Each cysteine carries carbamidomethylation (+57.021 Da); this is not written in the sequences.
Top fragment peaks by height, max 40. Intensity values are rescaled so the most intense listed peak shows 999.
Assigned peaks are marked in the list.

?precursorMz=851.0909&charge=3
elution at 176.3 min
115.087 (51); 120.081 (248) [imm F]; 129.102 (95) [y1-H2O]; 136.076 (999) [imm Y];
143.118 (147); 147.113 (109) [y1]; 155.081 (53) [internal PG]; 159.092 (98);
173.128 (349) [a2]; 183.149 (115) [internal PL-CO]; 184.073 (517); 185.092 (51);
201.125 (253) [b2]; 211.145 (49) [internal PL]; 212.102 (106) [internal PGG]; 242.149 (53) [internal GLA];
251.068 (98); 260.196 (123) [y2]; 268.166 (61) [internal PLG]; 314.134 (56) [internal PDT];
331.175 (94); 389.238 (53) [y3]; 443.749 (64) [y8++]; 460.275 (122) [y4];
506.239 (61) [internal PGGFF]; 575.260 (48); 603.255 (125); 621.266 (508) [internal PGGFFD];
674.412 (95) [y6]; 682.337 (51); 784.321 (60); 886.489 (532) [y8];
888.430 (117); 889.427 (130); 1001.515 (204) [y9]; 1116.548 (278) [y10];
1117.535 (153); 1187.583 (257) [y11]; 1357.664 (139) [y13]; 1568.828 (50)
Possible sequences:
  SLYPGGFFDPLGLADDPDTLAELK (0.90)
Modifications: none | Theoretical neutral mass: 2550.2530 Da | Intensity explained: 74% | Bond coverage: 11 of 23 | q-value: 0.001 | Protein's organism: Chlorella vulgaris | Observed mass: 2550.251 Da | Stretches of unproven order: S1-L2, Y3-L11, G12-L13, P17-D18, T19-L20

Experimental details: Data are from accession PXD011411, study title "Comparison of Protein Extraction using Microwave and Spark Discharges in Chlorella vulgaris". The sample was obtained from Chlorella vulgaris. The sample: material: whole cells; treatment: spark discharge; extract: pellet; time: directly processed. The proteins underwent trypsin digestion. Instrument = Q Exactive; fragmentation = HCD.